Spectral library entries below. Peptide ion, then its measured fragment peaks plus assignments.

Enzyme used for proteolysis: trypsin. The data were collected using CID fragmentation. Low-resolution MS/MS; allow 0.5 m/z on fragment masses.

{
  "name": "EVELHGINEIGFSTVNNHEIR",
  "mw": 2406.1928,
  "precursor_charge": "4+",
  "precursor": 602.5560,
  "peaks": {"233.24": 1, "244.15": 1, "261.18": 1, "288.23": 2, "366.98": 2, "390.26": 2, "391.68": 2, "397.32": 1, "406.40": [2, "y10 3+"], "408.52": 1, "417.09": 2, "425.05": 1, "437.91": 1, "441.42": [2, "y7 2+"], "456.31": 1, "463.37": 4, "464.32": 2, "472.46": 9, "473.43": 2, "474.38": 1, "508.93": 1, "511.34": 2, "516.49": 2, "517.36": 3, "518.42": 1, "519.33": 2, "521.54": 2, "522.38": 4, "526.51": 3, "527.35": 2, "609.01": [4, "y10 2+"], "619.23": 2, "619.91": 2, "628.49": [6, "y11-H2O 2+"], "629.40": 2, "632.43": 3, "633.42": 1, "637.53": [100, "y11 2+"], "638.36": 11, "646.50": 1, "647.41": 1, "661.01": 1, "668.40": 1, "684.14": 1, "688.82": 1, "694.07": [11, "y12 2+"], "695.10": 2, "703.58": 1, "704.52": 2, "721.32": 3, "727.36": 7, "728.41": 2, "729.46": 1, "742.45": 1, "745.50": 5, "746.53": 3, "753.21": 2, "757.22": 3, "758.30": 3, "759.16": 1, "760.39": [10, "b7-H2O or y20 3+"], "761.44": 4, "762.51": 1, "765.52": 1, "782.38": [3, "y6"], "783.43": [1, "y6 isotope"], "810.89": 3, "815.58": [3, "y14 2+"], "816.46": 1, "830.12": 2, "844.59": 2, "874.55": [2, "b8-H2O"], "875.47": [1, "b8-H2O isotope"], "943.44": 7, "944.43": 3, "945.45": 2, "946.40": 2, "947.53": 1, "1003.48": [15, "b9-H2O"], "1004.48": 7, "1005.61": 1, "1021.48": 1, "1173.66": 1}
}
Certainty: almost certain

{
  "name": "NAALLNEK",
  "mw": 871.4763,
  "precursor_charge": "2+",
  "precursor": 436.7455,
  "peaks": {"129.18": [4, "y1-H2O"], "130.16": 2, "141.06": 3, "147.13": [4, "y1"], "153.11": 1, "158.11": [11, "a2"], "169.07": [3, "b2-NH3"], "175.16": 2, "176.11": 1, "186.10": [24, "b2"], "195.08": 1, "198.13": 1, "199.19": 1, "212.20": 6, "213.14": 2, "223.15": 2, "226.13": 2, "229.17": [5, "a3"], "230.17": 14, "231.18": 2, "239.29": 2, "240.16": [3, "b3-NH3"], "244.16": 1, "257.16": [29, "b3"], "258.20": 3, "262.20": 1, "276.23": [5, "y2"], "290.20": 2, "294.22": 5, "295.24": 1, "301.30": 3, "308.20": 2, "308.98": 2, "311.34": 1, "342.27": 1, "344.44": 1, "345.34": 1, "349.34": 2, "353.31": 5, "354.28": 3, "355.26": 2, "356.34": 1, "466.30": [3, "b5-NH3"], "483.31": [4, "b5"], "484.52": 1, "485.35": 2, "501.47": 2, "503.30": [60, "y4"], "504.34": [3, "y4 isotope"], "510.56": 2, "513.35": 1, "545.58": 1, "572.17": 2, "603.64": 3, "616.41": [74, "y5"], "617.42": [4, "y5 isotope"], "669.58": 1, "674.36": 3, "687.46": [100, "y6"], "688.41": [8, "y6 isotope"], "708.42": 2, "725.68": 1, "745.53": 2, "758.48": [3, "y7"], "768.44": 11, "769.39": 2, "800.45": 4, "801.49": 1}
}
Certainty: almost certain

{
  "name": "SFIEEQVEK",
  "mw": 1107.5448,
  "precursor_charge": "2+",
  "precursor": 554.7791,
  "peaks": {"207.12": [34, "a2"], "208.11": 2, "215.22": 2, "233.14": 1, "235.12": [28, "b2"], "236.19": 2, "243.14": 5, "258.23": [3, "y2-H2O"], "261.15": 1, "276.27": [4, "y2"], "277.21": 2, "303.27": 5, "319.04": 1, "330.25": 2, "347.39": 1, "348.27": [10, "b3"], "349.29": 2, "357.24": 1, "364.34": 1, "367.39": 1, "368.23": 3, "369.36": 2, "372.33": 1, "375.28": [5, "y3"], "378.30": 1, "387.35": 1, "390.39": 1, "405.37": 3, "406.32": 2, "407.43": 1, "408.16": 1, "413.30": 1, "414.30": 1, "417.33": 1, "423.34": 2, "427.35": 2, "428.98": 3, "431.24": 1, "460.43": 2, "462.57": 2, "467.27": 1, "471.33": 1, "472.35": 1, "475.38": 1, "477.27": [8, "b4"], "478.35": [2, "b4 isotope"], "561.45": 2, "573.40": 10, "574.36": 10, "575.36": 3, "588.34": 2, "601.67": 1, "606.12": 4, "611.06": 9, "612.09": 2, "614.34": 2, "631.46": 1, "632.37": [40, "y5"], "633.35": [8, "y5 isotope"], "636.52": 1, "639.28": 1, "644.46": 1, "645.36": 2, "646.39": 2, "653.01": 2, "653.76": 1, "664.45": 2, "667.48": 6, "668.35": 2, "688.31": 1, "693.40": 1, "701.48": 5, "702.46": 8, "703.52": 3, "705.69": 2, "706.53": 2, "716.66": 3, "717.47": 2, "721.44": 1, "734.38": [3, "b6"], "743.43": [4, "y6-H2O"], "744.43": [2, "y6-H2O isotope"], "747.66": 1, "759.28": 2, "761.37": [93, "y6"], "762.38": [20, "y6 isotope"], "815.40": [2, "b7-H2O"], "816.45": 1, "831.48": 3, "832.70": 2, "833.44": [6, "b7"], "834.39": [1, "b7 isotope"], "856.49": 2, "857.50": 1, "874.48": [100, "y7"], "875.44": [30, "y7 isotope"], "944.50": 1, "961.64": 1, "962.49": [7, "b8"], "963.51": [2, "b8 isotope"]}
}
Certainty: almost certain

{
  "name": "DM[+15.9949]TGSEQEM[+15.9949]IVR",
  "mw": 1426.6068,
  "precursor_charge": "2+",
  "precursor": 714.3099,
  "peaks": {"215.14": 2, "263.13": [4, "b2"], "274.17": [5, "y2"], "340.16": 5, "344.30": 8, "364.18": [3, "b3"], "387.38": [5, "y3"], "403.18": [2, "b4-H2O"], "409.22": 3, "426.20": 2, "461.20": 2, "470.21": 5, "471.34": 3, "480.19": [5, "a5"], "490.12": [2, "b5-H2O"], "494.27": 6, "495.32": 4, "496.18": 3, "510.71": 5, "511.31": 3, "512.15": 3, "534.24": [16, "y4"], "535.27": [4, "y4 isotope"], "536.34": 3, "542.85": 100, "543.65": 13, "551.32": 2, "552.24": 4, "553.29": 3, "556.45": 3, "557.44": 3, "565.46": 6, "566.38": 7, "569.17": 7, "570.36": 3, "571.37": 3, "572.33": 3, "573.27": 3, "574.46": [24, "y10-H2O 2+"], "575.27": 5, "580.34": 3, "581.40": 2, "582.51": 4, "583.42": [16, "y10 2+"], "584.29": 5, "586.22": 2, "589.42": 4, "590.32": 3, "623.49": 4, "625.03": 5, "632.28": 4, "633.48": 2, "634.43": 9, "635.51": 3, "636.66": 3, "638.66": 5, "730.26": 2, "769.32": 7, "770.33": 3, "791.46": [17, "y6"], "792.42": [6, "y6 isotope"], "793.41": 3, "804.50": 4, "856.40": 22, "857.35": 6, "858.33": 3, "859.49": 2, "876.34": [2, "b8-H2O"], "920.52": [9, "y7"], "921.50": [6, "y7 isotope"], "922.55": 4, "951.70": 3, "987.41": 3, "989.38": 3, "1000.73": 2, "1007.50": [10, "y8"], "1008.52": [4, "y8 isotope"], "1020.60": 3, "1046.67": 3, "1047.61": 2, "1064.49": [19, "y9"], "1065.56": [10, "y9 isotope"], "1066.50": 5, "1084.41": 40, "1085.44": 23, "1086.47": 11, "1136.19": 2, "1147.49": 3, "1148.53": 3, "1154.52": [3, "b10"], "1165.57": [19, "y10"], "1166.56": [8, "y10 isotope"], "1167.63": 3, "1213.48": 3, "1214.56": 3, "1235.46": [4, "b11-H2O"], "1236.51": 2, "1253.47": [6, "b11"], "1254.55": [4, "b11 isotope"], "1255.63": 2}
}
Certainty: almost certain

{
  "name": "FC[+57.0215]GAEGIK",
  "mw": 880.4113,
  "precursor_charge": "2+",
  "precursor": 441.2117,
  "peaks": {"147.20": 2, "165.11": 14, "215.18": 1, "249.22": 1, "274.18": 2, "280.19": [3, "a2"], "289.23": 1, "291.12": [9, "b2-NH3"], "292.18": 1, "304.29": 3, "308.19": [20, "b2"], "309.22": 1, "317.32": [4, "y3"], "349.27": 2, "358.98": 2, "360.26": 1, "362.11": 2, "365.29": 1, "367.82": [4, "y7 2+"], "477.29": 2, "515.27": 1, "516.38": 1, "517.30": [4, "y5"], "518.26": 2, "531.28": 2, "565.26": 1, "574.33": [100, "y6"], "575.33": [19, "y6 isotope"], "576.27": 2, "577.25": 1, "606.27": 3, "640.38": 3, "665.34": 3, "666.39": 2, "717.41": 2, "718.46": 1, "733.73": 2, "734.43": [15, "y7"], "735.40": [5, "b7"], "780.40": 2, "781.40": 2}
}
Certainty: almost certain